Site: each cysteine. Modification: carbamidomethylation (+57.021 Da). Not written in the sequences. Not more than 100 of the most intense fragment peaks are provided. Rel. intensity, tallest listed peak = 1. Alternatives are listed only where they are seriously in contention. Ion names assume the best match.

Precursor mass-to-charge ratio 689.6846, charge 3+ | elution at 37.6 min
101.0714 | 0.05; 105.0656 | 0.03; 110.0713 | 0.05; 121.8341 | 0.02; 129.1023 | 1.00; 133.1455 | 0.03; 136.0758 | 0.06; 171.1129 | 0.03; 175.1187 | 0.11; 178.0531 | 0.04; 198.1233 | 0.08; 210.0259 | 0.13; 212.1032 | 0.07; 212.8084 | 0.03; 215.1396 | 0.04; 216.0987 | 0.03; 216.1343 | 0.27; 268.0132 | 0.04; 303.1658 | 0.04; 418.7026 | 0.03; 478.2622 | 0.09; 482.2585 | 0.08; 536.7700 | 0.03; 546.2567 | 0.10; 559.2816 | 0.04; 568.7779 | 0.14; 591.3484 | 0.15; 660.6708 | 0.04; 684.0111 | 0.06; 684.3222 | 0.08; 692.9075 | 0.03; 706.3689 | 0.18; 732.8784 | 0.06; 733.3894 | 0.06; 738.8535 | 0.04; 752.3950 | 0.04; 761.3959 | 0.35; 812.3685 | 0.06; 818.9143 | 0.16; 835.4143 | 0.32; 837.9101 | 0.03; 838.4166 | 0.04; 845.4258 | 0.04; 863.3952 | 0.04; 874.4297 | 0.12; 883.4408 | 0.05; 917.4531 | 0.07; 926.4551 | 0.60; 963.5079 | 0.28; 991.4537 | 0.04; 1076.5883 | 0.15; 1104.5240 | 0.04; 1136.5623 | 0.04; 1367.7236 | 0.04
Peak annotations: 101.07 imm(Q); 136.08 imm(Y); 175.12 y1; 198.12 b2-H2O; 215.14 internal IT; 216.10 internal SQ; 216.13 b2; 303.17 b3; 478.26 y4; 482.26 y8^2; 546.26 b5; 591.35 y5; 660.67 y17^3; 684.01 p-NH3^3; 706.37 y6; 732.88 y12^2; 738.85 b13^2; 752.40 y13-H2O^2; 761.40 y13^2; 818.91 y14^2; 835.41 y7; 863.40 b8; 874.43 y15-NH3^2; 917.45 y16-H2O^2; 926.46 y16^2; 963.51 y8; 991.45 b9; 1076.59 y9; 1104.52 b10; 1367.72 y11
Top hit: SKSQDGPYQIKEDITTTR (high, 99%)
PTMs: none; Formula: C87H143N25O33; Calculated monoisotopic mass: 2066.0280 Da; Precursor mass error: +1.9 ppm; Share of listed intensity explained: 64%; Precursor neutral mass: 2066.032 Da; Residues whose order the peaks leave open: none

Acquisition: The study covers Mus musculus and Rattus norvegicus. Protein digestion was performed with trypsin.